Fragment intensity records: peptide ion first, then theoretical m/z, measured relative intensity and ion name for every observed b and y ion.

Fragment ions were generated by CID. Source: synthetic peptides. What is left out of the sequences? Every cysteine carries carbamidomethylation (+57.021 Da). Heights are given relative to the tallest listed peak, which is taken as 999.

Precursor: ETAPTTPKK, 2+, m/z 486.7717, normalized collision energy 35
147.11 40 [y1+] / 231.10 80 [b2+] / 275.21 10 [y2+] / 302.13 50 [b3+] / 336.21 559 [y6++] / 372.26 539 [y3+] / 422.25 210 [y8++] / 473.31 70 [y4+]
574.36 80 [y5+] / 601.28 40 [b6+] / 671.41 999 [y6+] / 742.45 430 [y7+] / 826.43 100 [b8+]

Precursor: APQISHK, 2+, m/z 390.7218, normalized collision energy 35
147.11 56 [y1+] / 169.10 112 [b2+] / 284.17 34 [y2+] / 297.16 191 [b3+] / 306.68 90 [y5++] / 355.20 999 [y6++] / 371.20 146 [y3+] / 410.24 56 [b4+]
484.29 225 [y4+] / 497.27 22 [b5+] / 612.35 303 [y5+] / 634.33 101 [b6+] / 709.40 34 [y6+]

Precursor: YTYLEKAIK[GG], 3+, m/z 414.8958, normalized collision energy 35
187.62 20 [y2++] / 223.14 10 [y3++] / 261.16 480 [y1+] / 265.12 440 [b2+] / 287.19 30 [y4++] / 351.71 40 [y5++] / 374.24 110 [y2+] / 399.71 320 [b6++]
408.25 20 [y6++] / 428.18 20 [b3+] / 435.22 50 [b7++] / 445.28 60 [y3+] / 489.78 999 [y7++] / 491.77 70 [b8++] / 540.31 230 [y8++] / 541.27 30 [b4+]
573.37 40 [y4+] / 670.31 30 [b5+] / 702.41 170 [y5+] / 798.40 10 [b6+] / 815.50 40 [y6+] / 869.44 50 [b7+]

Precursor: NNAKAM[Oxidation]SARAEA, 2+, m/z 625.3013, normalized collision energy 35
229.09 140 [b2+] / 300.13 280 [b3+] / 367.17 10 [b7++] / 376.17 20 [y7++] / 411.69 20 [y8++] / 428.23 40 [b4+] / 446.24 140 [y4+] / 475.74 260 [y9++]
480.74 190 [b9++] / 499.26 100 [b5+] / 511.26 280 [y10++] / 516.26 170 [b10++] / 517.27 90 [y5+] / 568.28 170 [y11++] / 580.78 999 [b11++] / 604.30 330 [y6+]
646.30 50 [b6+] / 733.33 60 [b7+] / 751.34 330 [y7+] / 804.37 40 [b8+] / 822.38 709 [y8+] / 950.47 280 [y9+] / 1021.51 100 [y10+]

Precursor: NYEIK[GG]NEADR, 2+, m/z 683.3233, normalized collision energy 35
278.11 380 [b2+] / 290.15 110 [y2+] / 361.18 180 [y3+] / 407.16 649 [b3+] / 423.71 60 [y6++] / 480.25 130 [y7++] / 490.23 190 [y4+] / 503.24 60 [b7++]
520.24 180 [b4+] / 544.77 170 [y8++] / 604.27 919 [y5+] / 626.30 949 [y9++] / 762.38 210 [b5+] / 846.41 999 [y6+] / 876.42 50 [b6+] / 959.49 629 [y7+]
1005.46 70 [b7+] / 1076.50 60 [b8+] / 1088.53 559 [y8+] / 1191.53 90 [b9+]

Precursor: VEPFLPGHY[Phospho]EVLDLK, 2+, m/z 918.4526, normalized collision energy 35
260.20 10 [y2+] / 375.22 20 [y3+] / 473.24 20 [b4+] / 488.31 20 [y4+] / 560.75 10 [b9++] / 577.27 20 [y9++] / 586.32 80 [b5+] / 587.38 60 [y5+]
625.79 150 [y10++] / 674.80 40 [b11++] / 682.34 120 [y11++] / 683.38 30 [b6+] / 716.42 10 [y6+] / 731.34 30 [b12++] / 740.40 10 [b7+] / 755.87 110 [y12++]
788.86 70 [b13++] / 804.40 999 [y13++] / 845.40 60 [b14++] / 868.92 70 [y14++] / 877.46 90 [b8+] / 959.45 50 [y7+] / 1096.51 40 [y8+] / 1120.49 20 [b9+]
1153.53 60 [y9+] / 1249.53 30 [b10+] / 1250.58 699 [y10+] / 1348.60 70 [b11+] / 1363.67 30 [y11+] / 1461.68 40 [b12+] / 1510.73 20 [y12+] / 1576.71 100 [b13+]
1607.79 20 [y13+] / 1689.79 20 [b14+]

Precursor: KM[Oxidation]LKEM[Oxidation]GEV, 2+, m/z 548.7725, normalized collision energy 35
276.14 10 [b2+] / 389.22 30 [b3+] / 425.71 10 [b7++] / 484.73 70 [y8++] / 490.23 190 [b8++] / 517.32 999 [b4+] / 708.32 10 [y6+] / 821.41 40 [y7+]
850.42 10 [b7+] / 968.44 90 [y8+]

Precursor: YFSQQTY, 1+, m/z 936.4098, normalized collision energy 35
283.13 60 [y2+] / 311.14 30 [b2+] / 398.17 20 [b3+] / 411.19 70 [y3+] / 526.23 120 [b4+] / 539.25 40 [y4+] / 626.28 280 [y5+] / 654.29 549 [b5+]
755.34 999 [b6+] / 773.35 110 [y6+]

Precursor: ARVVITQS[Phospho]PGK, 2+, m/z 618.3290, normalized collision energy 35
204.13 70 [y2+] / 228.15 90 [b2+] / 270.19 20 [b5++] / 298.63 10 [y5++] / 301.19 999 [y3+] / 327.21 60 [b3+] / 384.74 30 [b7++] / 405.69 20 [y7++]
426.28 340 [b4+] / 455.23 40 [y8++] / 468.19 260 [y4+] / 504.76 50 [y9++] / 516.77 70 [b9++] / 539.37 789 [b5+] / 545.28 90 [b10++] / 582.81 150 [y10++]
596.24 609 [y5+] / 640.41 180 [b6+] / 697.29 330 [y6+] / 768.47 410 [b7+] / 810.38 210 [y7+] / 909.44 60 [y8+] / 935.47 70 [b8+] / 1008.51 120 [y9+]
1089.55 170 [b10+] / 1164.61 20 [y10+]

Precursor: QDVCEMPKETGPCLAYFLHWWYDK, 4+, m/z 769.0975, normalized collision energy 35
244.09 20 [b2+] / 262.14 20 [y2+] / 343.16 40 [b3+] / 425.20 60 [y3+] / 467.71 120 [y6++] / 476.90 10 [y10+++] / 494.71 10 [b8++] / 503.19 20 [b4+]
514.59 20 [y11+++] / 524.26 90 [y7++] / 559.24 20 [b9++] / 567.93 20 [y12+++] / 597.79 90 [y8++] / 600.29 220 [y13+++] / 609.76 30 [b10++] / 611.28 100 [y4+]
619.29 120 [y14+++] / 632.23 30 [b5+] / 638.27 170 [b11++] / 652.97 70 [y15+++] / 679.32 190 [y9++] / 686.80 50 [b12++] / 695.99 60 [y16+++] / 714.84 100 [y10++]
738.69 140 [y17+++] / 759.68 110 [b19+++] / 797.36 170 [y5+] / 814.72 999 [y19+++] / 821.70 10 [b20+++] / 823.35 20 [b14++] / 851.40 90 [y12++] / 857.73 450 [y20+++]
858.87 130 [b15++] / 860.33 20 [b7+] / 883.73 50 [b21+++] / 899.92 330 [y13++] / 911.08 460 [y21+++] / 928.43 360 [y14++] / 934.42 230 [y6+] / 938.08 50 [b22+++]
940.40 20 [b16++] / 944.10 140 [y22+++] / 976.43 110 [b23+++] / 978.96 240 [y15++] / 982.44 130 [y23+++] / 988.42 20 [b8+] / 1013.94 30 [b17++] / 1043.48 200 [y16++]
1047.50 100 [y7+] / 1107.53 30 [y17++] / 1117.47 40 [b9+] / 1156.05 50 [y18++] / 1194.57 60 [y8+] / 1286.10 10 [y20++] / 1357.64 30 [y9+] / 1428.67 10 [y10+]

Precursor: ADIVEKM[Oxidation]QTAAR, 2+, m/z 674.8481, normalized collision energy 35
246.16 20 [y2+] / 300.16 120 [b3+] / 317.19 40 [y3+] / 399.22 50 [b4+] / 411.22 60 [y7++] / 418.24 50 [y4+] / 466.23 30 [b8++] / 475.74 80 [y8++]
516.76 20 [b9++] / 525.27 140 [y9++] / 528.27 110 [b5+] / 546.30 140 [y5+] / 581.82 999 [y10++] / 639.33 50 [y11++] / 656.36 150 [b6+] / 693.33 240 [y6+]
803.40 50 [b7+] / 821.43 240 [y7+] / 931.46 20 [b8+] / 950.47 280 [y8+] / 1032.50 30 [b9+] / 1049.54 80 [y9+] / 1103.54 10 [b10+] / 1174.58 20 [b11+]

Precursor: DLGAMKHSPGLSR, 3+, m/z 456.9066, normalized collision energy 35
175.12 94 [y1+] / 229.12 219 [b2+] / 262.15 31 [y2+] / 265.16 375 [y5++] / 286.14 94 [b3+] / 308.67 114 [y6++] / 357.18 83 [b4+] / 375.24 489 [y3+]
377.20 156 [y7++] / 420.71 614 [b8++] / 432.26 281 [y4+] / 441.25 229 [y8++] / 469.23 21 [b9++] / 488.22 62 [b5+] / 497.74 125 [b10++] / 506.77 104 [y9++]
529.31 531 [y5+] / 542.29 135 [y10++] / 554.28 52 [b11++] / 570.80 999 [y11++] / 597.80 52 [b12++] / 616.34 104 [y6+] / 627.34 42 [y12++] / 753.40 114 [y7+]
840.40 94 [b8+]